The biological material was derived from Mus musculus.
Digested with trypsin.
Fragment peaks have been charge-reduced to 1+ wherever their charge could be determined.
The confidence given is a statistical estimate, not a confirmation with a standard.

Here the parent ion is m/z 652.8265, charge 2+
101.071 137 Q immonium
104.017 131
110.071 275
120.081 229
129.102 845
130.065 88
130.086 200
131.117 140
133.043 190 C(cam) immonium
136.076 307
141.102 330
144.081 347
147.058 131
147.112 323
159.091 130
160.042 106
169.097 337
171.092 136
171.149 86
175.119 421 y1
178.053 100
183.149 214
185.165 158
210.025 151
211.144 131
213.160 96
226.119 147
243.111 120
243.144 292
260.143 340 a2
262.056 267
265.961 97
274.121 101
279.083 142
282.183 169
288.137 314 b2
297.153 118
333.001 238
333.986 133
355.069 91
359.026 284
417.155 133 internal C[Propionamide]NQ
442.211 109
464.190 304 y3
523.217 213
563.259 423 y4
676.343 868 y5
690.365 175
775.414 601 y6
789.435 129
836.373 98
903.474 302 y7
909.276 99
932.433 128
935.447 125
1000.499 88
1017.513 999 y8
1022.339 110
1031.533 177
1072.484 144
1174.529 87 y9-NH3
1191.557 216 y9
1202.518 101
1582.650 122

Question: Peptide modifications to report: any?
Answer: Yes: propionamide on C2 and carbamidomethylation on C8.

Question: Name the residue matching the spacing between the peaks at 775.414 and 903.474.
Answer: Observed difference: 128.060. Matching residue: glutamine (Q). Residue mass: 128.059.

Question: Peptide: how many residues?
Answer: 10 residues in total.

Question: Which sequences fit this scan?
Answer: IC[Propionamide]NQVLVC[Carbamidomethyl]ER
P(correct): 90%
Could also be: none in contention